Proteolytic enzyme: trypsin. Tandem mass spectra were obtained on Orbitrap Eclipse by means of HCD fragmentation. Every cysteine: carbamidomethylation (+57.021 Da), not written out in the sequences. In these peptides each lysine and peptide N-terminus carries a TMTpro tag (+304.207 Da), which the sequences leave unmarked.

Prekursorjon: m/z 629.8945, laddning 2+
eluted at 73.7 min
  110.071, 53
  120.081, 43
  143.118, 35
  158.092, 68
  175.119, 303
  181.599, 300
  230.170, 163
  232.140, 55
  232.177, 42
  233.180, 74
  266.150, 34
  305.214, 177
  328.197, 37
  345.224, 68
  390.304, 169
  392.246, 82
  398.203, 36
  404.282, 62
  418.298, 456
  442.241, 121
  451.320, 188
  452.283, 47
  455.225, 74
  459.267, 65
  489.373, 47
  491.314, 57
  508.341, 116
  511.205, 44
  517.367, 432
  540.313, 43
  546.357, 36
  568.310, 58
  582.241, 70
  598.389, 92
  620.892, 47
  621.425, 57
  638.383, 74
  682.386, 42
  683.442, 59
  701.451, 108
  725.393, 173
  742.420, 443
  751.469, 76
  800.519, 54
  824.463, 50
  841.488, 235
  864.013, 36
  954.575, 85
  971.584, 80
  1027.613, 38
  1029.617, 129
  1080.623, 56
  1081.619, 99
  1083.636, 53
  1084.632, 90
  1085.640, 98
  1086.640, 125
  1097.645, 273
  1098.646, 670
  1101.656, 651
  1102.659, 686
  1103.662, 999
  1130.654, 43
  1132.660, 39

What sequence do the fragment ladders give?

For the precursor at m/z 629.8945 in charge state 2+, the neutral mass is 1257.774 Da.

Take water plus a proton (19.018) as the start and read the y series from the C-terminus:
y1 175.119: +156.101 = R
y3 345.224: +170.105 = a gap that could be A + V, or G + L/I
y4 459.267: +114.043 = N
y 742.420: +283.153 = a gap, left open
y 841.488: +99.068 = V
Going from the last y ion to the whole peptide (MH+): 417.29 = L/I with the terminal +304.21

Start at 1.007 (a proton) and follow the b series from the N-terminus:
b1 418.298: +417.291 = L/I with the terminal +304.21
b2 517.367: +99.069 = V
b4 701.451: +184.084 = a gap that could be P + S
b5 800.519: +99.068 = V
b7 971.584: +171.065 = a gap that could be G + N
From the last b ion to the whole peptide (MH+, less water): 269.19 = a gap that could be L/I + R

b 971.584 plus y 345.224 differs from the neutral mass plus two protons by 57.02 = G
b 971.584 plus y 175.119 differs from the neutral mass plus two protons by 113.09 = L/I

Reading, N- to C-terminus: LV[184.084 Da]VNGLR (unresolved stretches are given as masses). Any L could be I.

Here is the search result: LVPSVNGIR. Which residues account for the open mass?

Gap 184.084 -> PS (184.085)
Total: 1257.773 Da calculated, 1257.774 Da from the precursor.

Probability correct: 0.99
Fragment matches: 418.30 -> b1, 742.42 -> y7, 517.37 -> b2, 175.12 -> y1, 841.49 -> y8, 305.21 -> whole tag, 725.39 -> y7-NH3, 390.30 -> a1, 442.24 -> y4-NH3, 701.45 -> b4, 971.58 -> b7, 455.23 -> internal PSVNG, 345.22 -> y3, 158.09 -> y1-NH3, 459.27 -> y4, 683.44 -> b4-H2O, 568.31 -> internal PSVNGI, 800.52 -> b5, 824.46 -> y8-NH3, 489.37 -> a2, 620.89 -> precursor-H2O++, 328.20 -> y3-NH3, 398.20 -> internal PSVN